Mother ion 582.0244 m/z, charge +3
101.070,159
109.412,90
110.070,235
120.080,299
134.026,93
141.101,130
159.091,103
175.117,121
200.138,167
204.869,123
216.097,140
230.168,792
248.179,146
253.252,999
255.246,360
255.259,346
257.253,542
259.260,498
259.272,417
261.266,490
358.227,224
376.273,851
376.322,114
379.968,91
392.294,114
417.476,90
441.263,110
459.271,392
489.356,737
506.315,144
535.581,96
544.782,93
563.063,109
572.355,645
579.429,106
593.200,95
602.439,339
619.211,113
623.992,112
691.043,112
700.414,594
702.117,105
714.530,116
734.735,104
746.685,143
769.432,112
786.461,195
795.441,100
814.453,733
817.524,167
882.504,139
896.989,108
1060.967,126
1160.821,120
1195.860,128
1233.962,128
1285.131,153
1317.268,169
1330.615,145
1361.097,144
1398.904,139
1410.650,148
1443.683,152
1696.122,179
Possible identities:
1. (tmt)-QTIQNISQLIK(tmt): high, 99%
Chemical formula: C72[13C]8H140N18[15N]2O22
Share of listed intensity explained: 39%
Cleavages seen: 9 of 10
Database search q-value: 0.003
Organism: Mytilus galloprovincialis
What each peak is: 376.273 y1; 489.356 y2; 602.439 y3; 817.524 y5; 358.227 b1; 459.271 b2; 572.355 b3; 700.414 b4; 814.453 b5; 441.263 b2-H2O; 786.461 a5; 101.070 imm(Q); 230.168 tag ion

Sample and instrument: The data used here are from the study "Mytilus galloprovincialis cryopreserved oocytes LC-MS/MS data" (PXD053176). Species: Mytilus galloprovincialis. Sample conditions: material: oocytes; multiplexed conditions: seawater control, DMSO 1.5 M, ethylene glycol 1.5 M, each cryoprotectant with flash freezing or monitored slow freezing; fraction: 7. Proteins were subjected to digestion with trypsin. Acquisition instrument: LTQ Orbitrap Elite.